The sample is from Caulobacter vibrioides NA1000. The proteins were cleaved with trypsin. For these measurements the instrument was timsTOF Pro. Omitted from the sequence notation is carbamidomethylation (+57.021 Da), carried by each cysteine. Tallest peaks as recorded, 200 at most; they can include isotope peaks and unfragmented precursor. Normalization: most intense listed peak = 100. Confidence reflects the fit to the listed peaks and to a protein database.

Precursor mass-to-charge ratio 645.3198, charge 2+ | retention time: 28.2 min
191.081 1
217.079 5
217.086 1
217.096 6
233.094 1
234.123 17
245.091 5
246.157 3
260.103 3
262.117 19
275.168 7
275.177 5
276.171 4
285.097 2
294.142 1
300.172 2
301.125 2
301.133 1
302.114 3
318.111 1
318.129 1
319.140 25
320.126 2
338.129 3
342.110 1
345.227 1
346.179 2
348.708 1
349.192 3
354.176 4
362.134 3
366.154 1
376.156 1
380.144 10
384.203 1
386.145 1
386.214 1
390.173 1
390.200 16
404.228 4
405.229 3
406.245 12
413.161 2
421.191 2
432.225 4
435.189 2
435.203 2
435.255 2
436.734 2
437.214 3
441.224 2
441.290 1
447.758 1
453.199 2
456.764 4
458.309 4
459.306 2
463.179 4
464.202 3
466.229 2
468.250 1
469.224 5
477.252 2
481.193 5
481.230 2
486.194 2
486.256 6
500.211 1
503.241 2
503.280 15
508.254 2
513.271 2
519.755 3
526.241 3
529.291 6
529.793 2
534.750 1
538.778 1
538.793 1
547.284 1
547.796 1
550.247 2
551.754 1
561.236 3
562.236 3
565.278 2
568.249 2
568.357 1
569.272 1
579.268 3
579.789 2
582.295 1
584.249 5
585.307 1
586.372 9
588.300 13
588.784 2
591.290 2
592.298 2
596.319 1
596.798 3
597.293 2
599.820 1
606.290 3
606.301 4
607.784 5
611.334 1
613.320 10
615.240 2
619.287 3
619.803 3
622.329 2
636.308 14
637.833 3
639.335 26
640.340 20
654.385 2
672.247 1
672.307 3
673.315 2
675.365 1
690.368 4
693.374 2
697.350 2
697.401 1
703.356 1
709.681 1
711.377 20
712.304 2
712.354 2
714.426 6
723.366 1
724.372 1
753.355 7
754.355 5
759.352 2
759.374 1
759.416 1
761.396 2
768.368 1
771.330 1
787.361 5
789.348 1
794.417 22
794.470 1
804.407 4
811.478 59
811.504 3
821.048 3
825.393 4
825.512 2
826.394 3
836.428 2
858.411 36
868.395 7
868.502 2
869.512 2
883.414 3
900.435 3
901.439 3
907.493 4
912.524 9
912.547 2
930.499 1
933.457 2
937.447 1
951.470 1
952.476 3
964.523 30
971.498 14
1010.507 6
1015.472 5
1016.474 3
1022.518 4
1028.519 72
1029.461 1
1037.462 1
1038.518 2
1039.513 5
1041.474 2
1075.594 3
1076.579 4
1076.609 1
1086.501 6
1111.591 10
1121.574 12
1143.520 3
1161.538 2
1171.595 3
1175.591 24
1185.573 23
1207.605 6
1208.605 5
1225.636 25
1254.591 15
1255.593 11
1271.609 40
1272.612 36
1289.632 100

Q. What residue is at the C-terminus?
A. Lysine, i.e. K.

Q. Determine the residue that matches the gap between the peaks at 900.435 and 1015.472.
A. A residue mass of 115.027, that of aspartate (D), matches the observed gap of 115.037.

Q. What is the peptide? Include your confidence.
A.
- NFGIM(ox)AHIDAGK, almost certain, 99%

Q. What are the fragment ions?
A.
234.123	a2
245.091	b2-NH3
262.117	b2
275.168	y3
301.125	b3-H2O
302.114	b3-NH3
319.140	b3
390.200	y4
404.228	a4
421.191	y8-NH3++
432.225	b4
437.214	int. AHID
469.224	int. IM(ox)AH
477.252	y9-H2O++
486.256	y9++
503.280	y5
534.750	b10-H2O++
579.268	b5
579.789	y11-NH3++
588.300	y11++
613.320	p-CH4SO++
622.329	y6-H2O
636.308	p-H2O++
693.374	y7-H2O
711.377	y7
787.361	b7
794.417	y8-CH4SO
858.411	y8
883.414	b8-NH3
900.435	b8
901.439	b8 M+1
951.470	b9-CH4SO
964.523	y10-CH4SO
971.498	y9
1010.507	y10-H2O
1015.472	b9
1016.474	b9 M+1
1028.519	y10
1086.501	b10
1111.591	y11-CH4SO
1143.520	b11
1175.591	y11
1289.632	p